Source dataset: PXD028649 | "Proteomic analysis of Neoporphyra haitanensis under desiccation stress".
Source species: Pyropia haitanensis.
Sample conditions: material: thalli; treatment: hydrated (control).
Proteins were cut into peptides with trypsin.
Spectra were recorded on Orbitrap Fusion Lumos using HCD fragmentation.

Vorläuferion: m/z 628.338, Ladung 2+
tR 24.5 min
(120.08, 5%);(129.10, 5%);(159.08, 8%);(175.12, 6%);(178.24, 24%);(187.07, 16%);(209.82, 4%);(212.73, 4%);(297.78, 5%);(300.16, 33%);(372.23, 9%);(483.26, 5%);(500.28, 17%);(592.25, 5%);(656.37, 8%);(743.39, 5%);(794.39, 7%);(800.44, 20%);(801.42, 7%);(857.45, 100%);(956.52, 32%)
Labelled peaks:
y1 +R	175.12
y4 +PVE	500.28
y6 +GV	656.37
y8 +GS	800.44
y9 +G	857.45
y10 +V	956.52
b2 +DA	187.07
b3 +L	300.16
y4-NH3	483.26
a2	159.08
Suggested sequence: DALVGGSGVPVER
Conf.: 99%
Could also be: none in contention
Modifications: none; Formula: C53H90N16O19; Theoretical neutral mass: 1254.6568 Da; Share of listed intensity explained: 75%; Cleavages seen: 7 of 12; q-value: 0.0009; From protein: Uncharacterized protein (I4F81_004899, A0ACC3BX61); Position in protein: 413-425; Neutral mass: 1254.661 Da